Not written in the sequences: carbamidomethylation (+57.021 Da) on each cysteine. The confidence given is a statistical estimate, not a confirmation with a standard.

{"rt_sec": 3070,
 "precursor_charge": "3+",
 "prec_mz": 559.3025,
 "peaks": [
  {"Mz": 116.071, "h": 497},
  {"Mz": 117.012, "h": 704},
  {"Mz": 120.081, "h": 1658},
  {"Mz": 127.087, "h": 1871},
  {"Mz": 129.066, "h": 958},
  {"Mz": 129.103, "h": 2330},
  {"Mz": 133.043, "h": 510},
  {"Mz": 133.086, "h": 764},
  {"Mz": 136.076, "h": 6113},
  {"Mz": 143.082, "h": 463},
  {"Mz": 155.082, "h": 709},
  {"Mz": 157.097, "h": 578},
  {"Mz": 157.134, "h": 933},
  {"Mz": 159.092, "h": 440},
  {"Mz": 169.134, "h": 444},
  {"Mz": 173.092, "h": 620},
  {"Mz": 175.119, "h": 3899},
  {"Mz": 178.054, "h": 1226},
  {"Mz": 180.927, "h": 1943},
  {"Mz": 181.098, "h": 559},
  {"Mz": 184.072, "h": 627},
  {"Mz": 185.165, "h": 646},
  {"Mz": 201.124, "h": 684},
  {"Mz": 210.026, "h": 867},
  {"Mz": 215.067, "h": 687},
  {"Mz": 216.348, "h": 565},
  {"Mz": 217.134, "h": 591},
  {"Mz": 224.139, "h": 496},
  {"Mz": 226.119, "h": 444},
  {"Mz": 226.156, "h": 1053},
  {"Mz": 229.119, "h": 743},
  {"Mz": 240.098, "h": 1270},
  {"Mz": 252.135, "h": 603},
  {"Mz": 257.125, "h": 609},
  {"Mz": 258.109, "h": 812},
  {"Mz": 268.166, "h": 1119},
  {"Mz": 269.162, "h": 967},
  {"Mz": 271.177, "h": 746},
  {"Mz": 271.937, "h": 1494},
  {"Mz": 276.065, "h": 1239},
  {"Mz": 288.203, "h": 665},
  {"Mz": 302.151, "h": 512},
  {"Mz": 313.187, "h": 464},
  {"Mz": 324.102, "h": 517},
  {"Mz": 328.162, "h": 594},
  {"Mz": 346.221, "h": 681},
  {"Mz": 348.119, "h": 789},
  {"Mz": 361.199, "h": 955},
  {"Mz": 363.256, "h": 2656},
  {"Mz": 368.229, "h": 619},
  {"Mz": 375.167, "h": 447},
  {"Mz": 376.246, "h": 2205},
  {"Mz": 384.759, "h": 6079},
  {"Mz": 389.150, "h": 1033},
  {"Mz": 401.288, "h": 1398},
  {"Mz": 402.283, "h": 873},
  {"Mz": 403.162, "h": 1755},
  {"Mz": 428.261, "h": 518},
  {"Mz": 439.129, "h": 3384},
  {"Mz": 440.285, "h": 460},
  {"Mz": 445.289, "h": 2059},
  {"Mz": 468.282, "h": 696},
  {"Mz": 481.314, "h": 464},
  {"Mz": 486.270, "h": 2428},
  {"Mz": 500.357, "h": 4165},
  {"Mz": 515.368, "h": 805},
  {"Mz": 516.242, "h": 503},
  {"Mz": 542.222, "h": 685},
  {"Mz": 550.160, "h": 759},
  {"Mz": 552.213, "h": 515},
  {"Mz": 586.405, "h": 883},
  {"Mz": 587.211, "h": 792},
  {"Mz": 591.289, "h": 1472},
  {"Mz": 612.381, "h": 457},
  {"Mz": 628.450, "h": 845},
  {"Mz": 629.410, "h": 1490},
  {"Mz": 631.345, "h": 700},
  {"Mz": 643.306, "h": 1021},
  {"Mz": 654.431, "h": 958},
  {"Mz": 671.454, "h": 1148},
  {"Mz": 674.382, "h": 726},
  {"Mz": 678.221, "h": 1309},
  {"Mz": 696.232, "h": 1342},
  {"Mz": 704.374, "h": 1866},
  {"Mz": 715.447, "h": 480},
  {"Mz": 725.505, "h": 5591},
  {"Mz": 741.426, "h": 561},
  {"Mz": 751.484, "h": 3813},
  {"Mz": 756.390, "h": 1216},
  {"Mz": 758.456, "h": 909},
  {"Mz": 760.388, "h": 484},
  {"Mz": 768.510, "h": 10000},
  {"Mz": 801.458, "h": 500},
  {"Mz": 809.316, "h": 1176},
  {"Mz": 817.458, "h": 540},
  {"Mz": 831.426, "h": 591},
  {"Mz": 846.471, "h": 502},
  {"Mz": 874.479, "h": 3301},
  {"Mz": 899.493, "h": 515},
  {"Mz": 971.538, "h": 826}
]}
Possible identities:
- EQYCDLVPK(carb)VIIR (strong, 90%)
Formula: C74H122N20O22S; Monoisotopic mass: 1674.8763 Da; Precursor error: +5.6 ppm; Explained intensity: 43%; Bonds covered: 9 of 12; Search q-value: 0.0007; From protein: CRISPR-associated protein Csb1 (csb, A0A0S4KVR9); Species: Candidatus Nitrospira; Residues the ladder does not order: E1-Q2, Y3-D5
Ions assigned: 133.04 [C(cam) immonium], 136.08 [Y immonium], 175.12 [y1], 240.10 [b2-H2O], 258.11 [b2], 271.18 [y2-NH3], 288.20 [y2], 368.23 [internal VPK(carb)], 376.25 [y6-NH3^2], 384.76 [y6^2], 389.15 [internal CDL], 401.29 [y3], 403.16 [b3-H2O], 439.13 [internal YCD], 481.31 [internal LVPK(carb)], 500.36 [y4], 552.21 [internal YCDL], 654.43 [y5-NH3], 671.45 [y5], 678.22 [b5-H2O], 696.23 [b5], 751.48 [y6-NH3], 768.51 [y6], 809.32 [b6]

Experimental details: Sample organism: Candidatus Nitrospira inopinata. enzyme=trypsin. The mass spectrometer used was Q Exactive HF, with HCD as the fragmentation method.